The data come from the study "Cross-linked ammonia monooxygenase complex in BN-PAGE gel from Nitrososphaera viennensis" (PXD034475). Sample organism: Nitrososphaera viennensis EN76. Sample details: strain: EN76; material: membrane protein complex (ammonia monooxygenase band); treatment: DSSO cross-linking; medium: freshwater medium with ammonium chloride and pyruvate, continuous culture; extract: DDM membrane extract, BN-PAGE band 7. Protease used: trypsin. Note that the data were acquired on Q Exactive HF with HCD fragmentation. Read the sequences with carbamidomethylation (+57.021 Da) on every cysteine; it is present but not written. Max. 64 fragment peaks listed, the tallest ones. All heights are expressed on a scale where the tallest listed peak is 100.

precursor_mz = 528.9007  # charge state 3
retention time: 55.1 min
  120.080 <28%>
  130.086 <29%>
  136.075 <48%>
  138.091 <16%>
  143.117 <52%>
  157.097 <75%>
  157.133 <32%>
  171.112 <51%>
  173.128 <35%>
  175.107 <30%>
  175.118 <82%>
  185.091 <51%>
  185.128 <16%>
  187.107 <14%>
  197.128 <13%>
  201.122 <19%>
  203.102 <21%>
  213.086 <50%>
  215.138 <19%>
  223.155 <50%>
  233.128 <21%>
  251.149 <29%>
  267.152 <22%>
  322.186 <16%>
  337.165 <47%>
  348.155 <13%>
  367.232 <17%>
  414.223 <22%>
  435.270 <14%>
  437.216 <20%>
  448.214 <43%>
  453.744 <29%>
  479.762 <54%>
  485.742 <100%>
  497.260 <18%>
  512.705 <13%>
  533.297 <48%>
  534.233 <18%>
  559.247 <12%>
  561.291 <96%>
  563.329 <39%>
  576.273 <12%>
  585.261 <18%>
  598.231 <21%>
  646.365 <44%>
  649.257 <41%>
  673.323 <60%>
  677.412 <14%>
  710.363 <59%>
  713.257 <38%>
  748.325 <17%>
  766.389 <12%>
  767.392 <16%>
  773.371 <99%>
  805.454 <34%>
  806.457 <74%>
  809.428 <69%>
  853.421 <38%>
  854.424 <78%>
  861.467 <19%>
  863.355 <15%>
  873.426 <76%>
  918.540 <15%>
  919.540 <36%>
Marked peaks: 175.12 [y1 +R], 598.23 [y4 +EM(+15.99)M(+15.99)], 713.26 [y5 +D], 512.71 [y8(2+) +PDV], 414.22 [b3 +RAW], 561.29 [b4 +F], 773.37 [b6 +PD], 534.23 [y4-CH4SO], 649.26 [y5-CH4SO], 748.33 [y6-CH4SO], 863.36 [y7-CH4SO], 854.42 [b7-H2O], 533.30 [a4], 120.08 [imm. F]
Possible sequences: {"RAWFPDVDEM(+15.99)M(+15.99)R": "99%"}
Mods: oxidation on M10 and oxidation on M11
Chemical formula: C68H101N19O21S2
Calculated monoisotopic mass: 1583.6861 Da
Precursor mass error: -3.7 ppm
Matched intensity: 26%
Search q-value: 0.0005
Protein's organism: Nitrososphaera viennensis
Measured neutral mass: 1583.680 Da
Order taken from the database: R1-W3, P5-D6, E9-M11